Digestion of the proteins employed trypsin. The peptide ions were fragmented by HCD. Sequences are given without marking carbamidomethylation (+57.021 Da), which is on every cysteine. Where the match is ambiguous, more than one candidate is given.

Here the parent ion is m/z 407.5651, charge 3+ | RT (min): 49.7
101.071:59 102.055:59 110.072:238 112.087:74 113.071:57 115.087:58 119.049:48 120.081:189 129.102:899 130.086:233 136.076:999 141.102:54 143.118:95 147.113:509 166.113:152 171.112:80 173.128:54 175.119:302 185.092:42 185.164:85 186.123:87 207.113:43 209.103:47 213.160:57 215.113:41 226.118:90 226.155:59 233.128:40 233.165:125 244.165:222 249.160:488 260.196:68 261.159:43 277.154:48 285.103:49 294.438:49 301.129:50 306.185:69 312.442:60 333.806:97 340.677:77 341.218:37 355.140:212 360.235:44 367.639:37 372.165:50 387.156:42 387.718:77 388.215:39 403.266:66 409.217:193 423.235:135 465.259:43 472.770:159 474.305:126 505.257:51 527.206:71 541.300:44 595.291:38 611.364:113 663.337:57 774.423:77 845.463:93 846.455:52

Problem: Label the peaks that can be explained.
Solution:
147.11 y1
403.27 y4
474.31 y5
611.36 y6
306.19 y6(2+)
774.42 y7
387.72 y7(2+)
845.46 y8
423.24 y8(2+)
472.77 y9(2+)
277.15 b2
129.10 y1-18
130.09 y1-17
249.16 a2
143.12 int. VA-28
171.11 int. VA
185.16 int. IV-28
186.12 int. GK
209.10 int. HA
213.16 int. IV
301.13 int. YH
372.17 int. AYH
110.07 Imm-H
136.08 Imm-Y

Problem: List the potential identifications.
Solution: YIVAYHAAGKK
Assignment confidence: 0.99